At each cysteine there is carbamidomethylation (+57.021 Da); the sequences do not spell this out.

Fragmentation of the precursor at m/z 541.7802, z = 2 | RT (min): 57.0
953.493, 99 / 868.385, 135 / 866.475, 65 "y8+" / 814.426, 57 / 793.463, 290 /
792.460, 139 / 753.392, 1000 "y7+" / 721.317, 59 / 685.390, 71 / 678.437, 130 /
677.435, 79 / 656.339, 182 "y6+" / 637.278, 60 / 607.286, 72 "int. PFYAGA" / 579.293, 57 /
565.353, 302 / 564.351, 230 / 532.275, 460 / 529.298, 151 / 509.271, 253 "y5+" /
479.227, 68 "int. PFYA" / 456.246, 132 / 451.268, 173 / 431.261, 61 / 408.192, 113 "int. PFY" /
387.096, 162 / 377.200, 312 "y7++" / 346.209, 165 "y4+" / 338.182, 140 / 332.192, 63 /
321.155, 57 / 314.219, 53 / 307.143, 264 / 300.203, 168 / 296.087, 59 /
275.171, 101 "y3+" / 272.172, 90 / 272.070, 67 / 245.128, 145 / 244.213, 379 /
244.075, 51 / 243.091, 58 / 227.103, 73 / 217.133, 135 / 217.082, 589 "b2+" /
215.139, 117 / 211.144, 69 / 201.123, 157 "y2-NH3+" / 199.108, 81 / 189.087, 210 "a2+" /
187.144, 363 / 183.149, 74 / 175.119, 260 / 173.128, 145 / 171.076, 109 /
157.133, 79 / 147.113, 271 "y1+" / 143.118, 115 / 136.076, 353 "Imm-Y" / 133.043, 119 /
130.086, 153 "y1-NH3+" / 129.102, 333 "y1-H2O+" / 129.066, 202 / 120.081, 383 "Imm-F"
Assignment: TDIPFYAGAK (99%)
Calculated monoisotopic mass: 1081.5444 Da
Precursor mass error: +1.3 ppm
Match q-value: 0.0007
Taxon: Entamoeba histolytica
Precursor neutral mass: 1081.546 Da

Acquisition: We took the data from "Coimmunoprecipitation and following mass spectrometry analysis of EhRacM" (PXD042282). The specimen is from Entamoeba histolytica HM-1:IMSS. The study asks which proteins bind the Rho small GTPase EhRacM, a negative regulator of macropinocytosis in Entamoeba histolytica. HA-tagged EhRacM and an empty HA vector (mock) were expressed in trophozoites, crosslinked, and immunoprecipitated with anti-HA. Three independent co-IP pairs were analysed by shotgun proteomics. Sample conditions: strain: HM-1:IMSS; material: trophozoites; genotype: empty vector (pEhEx-HA mock); treatment: DSP crosslinking; medium: BIS medium; extract: anti-HA co-immunoprecipitation eluate. Digestion protease: trypsin. Instrument | Orbitrap Fusion Lumos.